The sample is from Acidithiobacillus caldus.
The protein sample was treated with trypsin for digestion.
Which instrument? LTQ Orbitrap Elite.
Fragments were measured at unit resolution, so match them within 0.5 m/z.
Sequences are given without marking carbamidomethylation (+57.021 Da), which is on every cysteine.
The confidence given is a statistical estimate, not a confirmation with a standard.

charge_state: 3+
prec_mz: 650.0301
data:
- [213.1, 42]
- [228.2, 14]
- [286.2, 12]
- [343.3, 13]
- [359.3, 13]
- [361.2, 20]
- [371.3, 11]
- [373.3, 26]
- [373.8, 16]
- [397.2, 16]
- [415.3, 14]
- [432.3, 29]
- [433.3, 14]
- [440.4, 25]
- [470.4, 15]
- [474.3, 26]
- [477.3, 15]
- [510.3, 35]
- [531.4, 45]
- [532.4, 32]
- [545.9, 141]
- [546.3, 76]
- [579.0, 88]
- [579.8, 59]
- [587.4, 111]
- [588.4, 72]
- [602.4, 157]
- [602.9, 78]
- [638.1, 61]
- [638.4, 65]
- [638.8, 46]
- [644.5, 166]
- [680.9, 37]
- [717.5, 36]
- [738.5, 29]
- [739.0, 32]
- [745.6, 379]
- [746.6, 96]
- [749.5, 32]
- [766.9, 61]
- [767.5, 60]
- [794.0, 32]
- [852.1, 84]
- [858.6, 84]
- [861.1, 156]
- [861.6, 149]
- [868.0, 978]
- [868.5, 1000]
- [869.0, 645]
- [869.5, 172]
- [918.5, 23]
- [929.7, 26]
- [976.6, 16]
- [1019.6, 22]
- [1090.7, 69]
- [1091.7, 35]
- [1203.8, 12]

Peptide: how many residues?
Its length is 18 residues.

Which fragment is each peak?
359.3	y(3)
373.3	y(7)^2+
474.3	y(4)
510.3	b(9)^2+
545.9	b(10)^2+
587.4	y(5)
602.4	b(11)^2+
644.5	y(6)
745.6	y(7)
746.6	y(7) M+1
852.1	b(16)^2+ or y(16)-H2O^2+
858.6	y(8)
861.1	y(16)^2+
929.7	y(9)
1019.6	b(9)
1090.7	b(10)
1091.7	b(10) M+1
1203.8	b(11)

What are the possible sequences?
* VQVEHPVTEAITGIDIVK 99%

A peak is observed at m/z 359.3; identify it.
m/z 359.3 corresponds to y(3), i.e. the last 3 residues (IVK), charge 1+.

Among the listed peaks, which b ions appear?
b9, b10 and b11.

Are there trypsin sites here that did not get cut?
There are none.

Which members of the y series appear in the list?
y3, y4, y5, y6, y7, y8, y9 and y16.